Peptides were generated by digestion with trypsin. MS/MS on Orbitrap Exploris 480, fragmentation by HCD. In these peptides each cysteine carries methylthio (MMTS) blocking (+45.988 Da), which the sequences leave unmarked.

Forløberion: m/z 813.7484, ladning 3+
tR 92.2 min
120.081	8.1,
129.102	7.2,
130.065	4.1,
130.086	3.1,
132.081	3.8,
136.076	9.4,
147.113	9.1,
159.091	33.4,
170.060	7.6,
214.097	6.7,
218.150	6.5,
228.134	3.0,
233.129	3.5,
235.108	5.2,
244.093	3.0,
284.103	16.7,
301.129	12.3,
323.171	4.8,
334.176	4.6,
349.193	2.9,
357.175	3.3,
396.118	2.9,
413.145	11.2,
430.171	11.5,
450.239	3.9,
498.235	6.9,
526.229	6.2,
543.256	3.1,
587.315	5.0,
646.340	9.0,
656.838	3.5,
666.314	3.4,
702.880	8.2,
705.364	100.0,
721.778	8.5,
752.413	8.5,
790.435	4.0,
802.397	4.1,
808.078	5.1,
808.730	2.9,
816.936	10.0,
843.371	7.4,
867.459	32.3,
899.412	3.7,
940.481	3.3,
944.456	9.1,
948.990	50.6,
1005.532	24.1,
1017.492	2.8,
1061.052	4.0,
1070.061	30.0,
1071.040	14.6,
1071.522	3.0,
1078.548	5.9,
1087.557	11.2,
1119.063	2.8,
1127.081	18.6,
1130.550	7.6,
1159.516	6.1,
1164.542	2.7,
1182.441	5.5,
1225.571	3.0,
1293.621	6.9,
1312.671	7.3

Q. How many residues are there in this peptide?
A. Length: 21 residues.

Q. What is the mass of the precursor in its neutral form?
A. Multiplying (m/z − 1.00728) by 3 gives a neutral mass of 2438.223 Da.

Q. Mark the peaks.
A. 948.990 [y17^2], 159.091 [immonium W], 867.459 [y16^2], 1070.061 [y19^2], 1005.532 [y18^2], 1127.081 [y20^2], 284.103 [b2-NH3], 301.129 [b2], 430.171 [b3], 413.145 [b3-NH3], 816.936 [y15^2], 136.076 [immonium Y], 147.113 [y1], 646.340 [y12^2], 752.413 [y14^2], 702.880 [y13^2], 1130.550 [b9-H2O], 129.102 [y1-H2O], 218.150 [y2], 526.229 [b4-NH3], 1078.548 [y10], 808.078 [parent-NH3^3], 1061.052 [y19-H2O^2], 450.239 [y4], 666.314 [y6], 940.481 [y17-NH3^2], 357.175 [NEL internal], 543.256 [b4], 130.086 [y1-NH3], 244.093 [NE internal], 349.193 [y3]

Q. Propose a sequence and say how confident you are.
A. WNELYTEVLGRPTTLSETMAK
Confidence: 0.99

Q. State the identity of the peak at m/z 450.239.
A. The m/z 450.239 peak is y4, meaning the last 4 residues (TMAK), charge 1+.

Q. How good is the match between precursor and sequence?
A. Computed m/z 813.7457, giving +3.4 ppm error.

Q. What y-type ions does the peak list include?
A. y1, y2, y3, y4, y6, y10, y12, y13, y14, y15, y16, y17, y18, y19 and y20.

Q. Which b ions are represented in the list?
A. b2, b3 and b4.